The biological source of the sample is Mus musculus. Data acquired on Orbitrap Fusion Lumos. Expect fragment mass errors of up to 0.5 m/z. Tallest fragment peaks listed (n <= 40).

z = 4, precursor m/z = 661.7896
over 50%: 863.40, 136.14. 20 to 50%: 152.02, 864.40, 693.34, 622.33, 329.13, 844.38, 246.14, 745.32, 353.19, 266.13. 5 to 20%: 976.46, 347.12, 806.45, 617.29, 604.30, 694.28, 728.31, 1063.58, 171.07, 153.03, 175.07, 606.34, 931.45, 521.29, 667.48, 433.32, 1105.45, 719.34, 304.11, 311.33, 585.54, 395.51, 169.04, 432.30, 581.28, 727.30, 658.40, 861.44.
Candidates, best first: {"GHAPSTAAPAPSPAPMSSSVQS[+79.9663]DEER": "probable"}
Mods: phosphorylation on S22
Molecular formula: C105H167N32O44PS
Calculated monoisotopic mass: 2643.1272 Da
Matched intensity: 46%
Backbone bonds with an ion: 8 of 25
Source protein: Transmembrane protein 163 (Tmem163, Q8C996)
Protein's organism: Mus musculus
Identified fragments: 175.07: y1; 266.13: b3; 304.11: y2; 347.12: b8^2; 432.30: b5-H2O; 433.32: y3; 604.30: b7-H2O; 617.29: y5-H3PO4; 622.33: b7; 693.34: b8; 694.28: b8 M+1; 745.32: y6-H3PO4; 861.44: b10; 863.40: y25^3; 931.45: y8-H3PO4; 976.46: y18^2; 1105.45: y10-H3PO4